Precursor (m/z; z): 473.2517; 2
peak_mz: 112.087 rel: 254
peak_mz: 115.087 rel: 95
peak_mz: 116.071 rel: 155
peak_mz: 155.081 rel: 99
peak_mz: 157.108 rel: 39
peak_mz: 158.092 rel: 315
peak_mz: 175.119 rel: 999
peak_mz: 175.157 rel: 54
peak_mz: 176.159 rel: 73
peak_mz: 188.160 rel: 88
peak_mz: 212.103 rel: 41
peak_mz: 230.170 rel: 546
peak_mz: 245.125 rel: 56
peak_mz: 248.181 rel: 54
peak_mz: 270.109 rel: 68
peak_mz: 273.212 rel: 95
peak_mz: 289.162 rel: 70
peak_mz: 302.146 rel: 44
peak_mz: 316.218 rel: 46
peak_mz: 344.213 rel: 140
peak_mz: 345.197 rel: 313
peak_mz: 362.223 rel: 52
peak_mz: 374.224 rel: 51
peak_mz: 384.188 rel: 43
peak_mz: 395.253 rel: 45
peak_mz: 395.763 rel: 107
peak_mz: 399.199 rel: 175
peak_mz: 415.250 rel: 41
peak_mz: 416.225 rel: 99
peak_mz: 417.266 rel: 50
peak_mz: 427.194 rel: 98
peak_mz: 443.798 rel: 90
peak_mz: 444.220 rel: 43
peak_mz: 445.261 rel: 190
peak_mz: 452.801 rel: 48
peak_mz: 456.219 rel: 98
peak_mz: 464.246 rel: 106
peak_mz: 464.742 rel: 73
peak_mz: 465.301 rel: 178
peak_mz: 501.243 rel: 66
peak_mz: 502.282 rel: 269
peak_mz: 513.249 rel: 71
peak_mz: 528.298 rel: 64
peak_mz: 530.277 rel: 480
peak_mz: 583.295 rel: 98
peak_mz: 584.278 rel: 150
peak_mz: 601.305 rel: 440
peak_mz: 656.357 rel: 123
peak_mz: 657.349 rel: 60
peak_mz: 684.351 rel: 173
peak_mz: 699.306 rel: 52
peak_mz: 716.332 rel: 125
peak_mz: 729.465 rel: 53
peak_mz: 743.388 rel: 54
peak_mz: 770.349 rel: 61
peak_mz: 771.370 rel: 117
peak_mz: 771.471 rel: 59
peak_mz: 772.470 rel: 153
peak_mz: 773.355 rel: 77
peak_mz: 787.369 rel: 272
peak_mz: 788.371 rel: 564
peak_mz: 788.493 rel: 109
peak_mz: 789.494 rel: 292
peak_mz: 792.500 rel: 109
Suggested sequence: not identified
Measured neutral mass: 944.489 Da

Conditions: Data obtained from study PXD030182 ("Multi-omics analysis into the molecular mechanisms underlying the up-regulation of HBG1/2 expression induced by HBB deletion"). Taxon: Homo sapiens. The sample: strain: HUDEP2; material: cells; mixed conditions: wild type and HBB knockout. Peptides were produced with trypsin as the protease. Fragmentation was carried out by HCD, with LTQ Orbitrap as the instrument.